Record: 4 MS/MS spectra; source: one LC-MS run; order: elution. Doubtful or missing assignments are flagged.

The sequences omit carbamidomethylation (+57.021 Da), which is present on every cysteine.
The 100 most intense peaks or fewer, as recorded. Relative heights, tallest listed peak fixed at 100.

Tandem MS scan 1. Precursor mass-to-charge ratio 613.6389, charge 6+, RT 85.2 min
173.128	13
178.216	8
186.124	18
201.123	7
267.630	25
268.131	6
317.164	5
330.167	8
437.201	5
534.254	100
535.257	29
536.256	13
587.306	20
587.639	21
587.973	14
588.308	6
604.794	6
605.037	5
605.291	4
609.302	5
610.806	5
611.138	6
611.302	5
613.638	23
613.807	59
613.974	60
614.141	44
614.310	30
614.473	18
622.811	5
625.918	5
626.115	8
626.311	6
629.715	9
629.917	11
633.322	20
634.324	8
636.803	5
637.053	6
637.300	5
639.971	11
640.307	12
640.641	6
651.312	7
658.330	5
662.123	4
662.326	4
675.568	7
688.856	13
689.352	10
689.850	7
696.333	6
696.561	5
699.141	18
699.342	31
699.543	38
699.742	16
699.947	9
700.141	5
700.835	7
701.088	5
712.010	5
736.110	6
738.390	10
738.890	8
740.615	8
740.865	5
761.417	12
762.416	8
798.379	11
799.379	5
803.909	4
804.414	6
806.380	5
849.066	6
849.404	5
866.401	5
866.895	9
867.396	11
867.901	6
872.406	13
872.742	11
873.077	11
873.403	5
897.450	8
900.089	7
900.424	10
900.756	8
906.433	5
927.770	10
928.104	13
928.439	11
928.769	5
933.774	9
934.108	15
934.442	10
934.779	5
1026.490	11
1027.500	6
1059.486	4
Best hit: unassigned

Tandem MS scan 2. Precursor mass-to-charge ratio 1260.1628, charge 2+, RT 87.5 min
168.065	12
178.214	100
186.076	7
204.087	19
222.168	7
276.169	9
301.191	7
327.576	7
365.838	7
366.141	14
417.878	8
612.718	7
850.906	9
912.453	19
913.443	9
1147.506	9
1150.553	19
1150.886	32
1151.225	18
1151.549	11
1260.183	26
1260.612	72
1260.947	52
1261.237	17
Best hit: unassigned

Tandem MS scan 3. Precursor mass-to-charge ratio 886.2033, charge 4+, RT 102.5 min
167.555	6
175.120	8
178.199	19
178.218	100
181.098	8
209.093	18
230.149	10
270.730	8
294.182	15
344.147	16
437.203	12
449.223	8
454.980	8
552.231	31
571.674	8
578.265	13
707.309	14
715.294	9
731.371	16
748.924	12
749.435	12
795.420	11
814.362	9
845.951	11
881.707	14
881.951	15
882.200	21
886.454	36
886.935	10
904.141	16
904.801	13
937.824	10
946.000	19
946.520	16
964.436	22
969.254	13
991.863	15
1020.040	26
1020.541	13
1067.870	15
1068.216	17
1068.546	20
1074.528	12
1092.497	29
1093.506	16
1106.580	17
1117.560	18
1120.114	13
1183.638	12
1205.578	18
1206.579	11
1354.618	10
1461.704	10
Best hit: unknown

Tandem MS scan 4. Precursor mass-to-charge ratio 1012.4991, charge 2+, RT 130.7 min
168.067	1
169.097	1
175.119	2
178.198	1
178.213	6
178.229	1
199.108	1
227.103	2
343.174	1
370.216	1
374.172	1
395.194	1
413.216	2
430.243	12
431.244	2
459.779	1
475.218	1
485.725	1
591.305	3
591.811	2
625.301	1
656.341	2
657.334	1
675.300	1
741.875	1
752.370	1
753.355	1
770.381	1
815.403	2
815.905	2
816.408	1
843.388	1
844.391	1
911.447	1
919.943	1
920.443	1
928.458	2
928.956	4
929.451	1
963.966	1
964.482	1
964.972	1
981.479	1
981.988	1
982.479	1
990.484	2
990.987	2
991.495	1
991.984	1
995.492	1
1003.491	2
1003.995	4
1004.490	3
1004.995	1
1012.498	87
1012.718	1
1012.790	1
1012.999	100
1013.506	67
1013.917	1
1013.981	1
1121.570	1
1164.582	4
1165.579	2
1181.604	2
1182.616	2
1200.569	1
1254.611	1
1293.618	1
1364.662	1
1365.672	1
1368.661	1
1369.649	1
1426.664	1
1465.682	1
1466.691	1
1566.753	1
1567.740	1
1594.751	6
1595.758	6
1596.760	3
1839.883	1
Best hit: no confident match

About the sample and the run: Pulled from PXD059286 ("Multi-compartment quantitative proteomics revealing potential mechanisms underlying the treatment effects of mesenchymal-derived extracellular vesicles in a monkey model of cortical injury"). This one is from Macaca mulatta. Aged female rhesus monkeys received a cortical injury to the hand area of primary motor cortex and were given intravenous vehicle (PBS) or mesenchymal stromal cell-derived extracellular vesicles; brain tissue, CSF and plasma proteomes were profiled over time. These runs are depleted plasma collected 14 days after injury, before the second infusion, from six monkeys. The sample: material: depleted plasma; health: cortical injury of primary motor cortex; time: 14 days after injury (before second infusion). Digestion: trypsin. Note that the data were acquired on Orbitrap Fusion Lumos with HCD fragmentation.